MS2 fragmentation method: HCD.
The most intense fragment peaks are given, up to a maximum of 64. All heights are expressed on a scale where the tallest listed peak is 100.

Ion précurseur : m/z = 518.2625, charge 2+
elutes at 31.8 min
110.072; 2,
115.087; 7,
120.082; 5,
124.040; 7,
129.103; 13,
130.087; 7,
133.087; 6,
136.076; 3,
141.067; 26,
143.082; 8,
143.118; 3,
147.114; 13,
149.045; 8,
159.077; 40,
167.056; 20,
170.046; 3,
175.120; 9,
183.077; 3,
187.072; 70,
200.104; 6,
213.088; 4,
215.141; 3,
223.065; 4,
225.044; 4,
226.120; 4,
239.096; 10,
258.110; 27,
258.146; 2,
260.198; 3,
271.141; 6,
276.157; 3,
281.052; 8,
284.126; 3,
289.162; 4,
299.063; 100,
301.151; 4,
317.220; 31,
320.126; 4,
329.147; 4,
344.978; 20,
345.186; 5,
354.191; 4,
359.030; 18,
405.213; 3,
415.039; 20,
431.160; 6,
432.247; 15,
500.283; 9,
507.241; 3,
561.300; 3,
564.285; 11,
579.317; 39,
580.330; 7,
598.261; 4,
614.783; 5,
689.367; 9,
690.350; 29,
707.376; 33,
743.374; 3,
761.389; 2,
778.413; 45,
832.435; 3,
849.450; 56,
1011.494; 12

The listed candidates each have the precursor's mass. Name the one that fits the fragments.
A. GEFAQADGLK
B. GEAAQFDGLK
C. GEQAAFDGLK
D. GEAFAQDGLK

Best fit: B

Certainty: almost certain
Peak annotations:
ion	m/z
internal AA-CO	115.087
immonium F	120.082
y1-H2O	129.103
y1-NH3	130.087
internal AA	143.082
y1	147.114
a2	159.077
b2	187.072
internal AQ	200.104
b3	258.110
y2	260.198
internal AAQ	271.141
a4	301.151
y3	317.220
internal FDG	320.126
b4	329.147
y6-H2O 2+	345.186
y6 2+	354.191
y4	432.247
y5-H2O	561.300
y5	579.317
y6-H2O	689.367
y6-NH3	690.350
y6	707.376
y7-NH3	761.389
y7	778.413
y8	849.450